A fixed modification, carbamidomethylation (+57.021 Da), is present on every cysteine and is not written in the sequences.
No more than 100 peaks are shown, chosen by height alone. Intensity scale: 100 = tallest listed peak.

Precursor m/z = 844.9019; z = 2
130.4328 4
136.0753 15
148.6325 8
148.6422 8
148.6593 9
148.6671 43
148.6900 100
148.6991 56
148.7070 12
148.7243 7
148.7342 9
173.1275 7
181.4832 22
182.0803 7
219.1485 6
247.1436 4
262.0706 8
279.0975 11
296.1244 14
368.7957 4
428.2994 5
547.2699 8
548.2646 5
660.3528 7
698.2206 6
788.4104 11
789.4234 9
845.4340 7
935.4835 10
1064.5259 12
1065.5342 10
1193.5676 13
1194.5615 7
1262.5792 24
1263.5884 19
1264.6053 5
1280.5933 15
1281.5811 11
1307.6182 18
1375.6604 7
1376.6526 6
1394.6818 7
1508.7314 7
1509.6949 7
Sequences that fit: {"VFYHLGAFEESLNY": "99%"}
PTMs: none
Molecular formula: C81H109N17O23
Monoisotopic mass: 1687.7882 Da
Precursor error: +0.6 ppm
Backbone bonds with an ion: 10 of 13
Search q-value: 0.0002
Taxon: Homo sapiens
Cleavage: one end was not made by the enzyme
Order taken from the database: V1-F2, Y3-H4, G6-A7
Matched peaks:
* 136.08 = immonium Y
* 182.08 = y1+
* 219.15 = a2+
* 247.14 = b2+
* 279.10 = y2-NH3+
* 296.12 = y2+
* 547.27 = b4+
* 660.35 = b5+
* 788.41 = b7+
* 935.48 = b8+
* 1064.53 = b9+
* 1065.53 = b9+ isotope
* 1193.57 = b10+
* 1194.56 = b10+ isotope
* 1262.58 = b11-H2O+
* 1263.59 = b11-H2O+ isotope
* 1280.59 = b11+
* 1375.66 = b12-H2O+
* 1376.65 = b12-H2O+ isotope

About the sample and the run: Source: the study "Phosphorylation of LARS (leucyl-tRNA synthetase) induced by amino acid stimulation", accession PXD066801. Sample organism: Homo sapiens. The sample was digested using trypsin. MS instrument: Orbitrap Eclipse.